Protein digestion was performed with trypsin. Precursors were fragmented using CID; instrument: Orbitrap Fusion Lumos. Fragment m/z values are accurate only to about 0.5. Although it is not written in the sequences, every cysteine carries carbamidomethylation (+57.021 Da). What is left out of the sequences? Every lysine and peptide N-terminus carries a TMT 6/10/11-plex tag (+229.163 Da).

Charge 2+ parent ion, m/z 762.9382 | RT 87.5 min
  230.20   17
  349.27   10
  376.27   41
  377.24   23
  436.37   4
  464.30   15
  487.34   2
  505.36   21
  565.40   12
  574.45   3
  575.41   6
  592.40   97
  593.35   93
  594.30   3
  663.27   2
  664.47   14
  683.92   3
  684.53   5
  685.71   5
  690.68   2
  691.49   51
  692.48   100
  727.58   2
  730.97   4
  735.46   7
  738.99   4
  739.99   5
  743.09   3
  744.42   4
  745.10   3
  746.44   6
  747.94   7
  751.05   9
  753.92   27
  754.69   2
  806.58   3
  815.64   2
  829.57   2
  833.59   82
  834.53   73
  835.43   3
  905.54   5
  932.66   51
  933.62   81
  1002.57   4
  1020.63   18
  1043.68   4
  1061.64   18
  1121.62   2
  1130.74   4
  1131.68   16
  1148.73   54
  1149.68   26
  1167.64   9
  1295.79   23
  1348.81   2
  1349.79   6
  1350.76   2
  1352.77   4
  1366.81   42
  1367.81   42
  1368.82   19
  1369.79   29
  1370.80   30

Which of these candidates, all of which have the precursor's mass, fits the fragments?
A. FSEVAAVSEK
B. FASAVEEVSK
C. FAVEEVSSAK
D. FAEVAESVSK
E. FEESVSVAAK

A

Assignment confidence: very high
Peak assignments: 692.48 b4, 592.40 y3, 833.59 y6, 933.62 b7, 1148.73 y9, 932.66 y7, 691.49 y4, 376.27 y1, 753.92 parent-H2O++, 1149.68 b9, 505.36 y2, 1061.64 y8, 1020.63 b8, 1131.68 b9-H2O or y9-NH3, 464.30 b2, 664.47 a4, 565.40 a3, 349.27 a1, 735.46 a5, 746.44 b5-NH3, 905.54 a7, 1002.57 b8-H2O, 436.37 a2, 1043.68 y8-H2O, 744.42 y5-H2O, 1130.74 y9-H2O, 574.45 y3-H2O, 806.58 a6, 815.64 y6-H2O, 487.34 y2-H2O, 1121.62 a9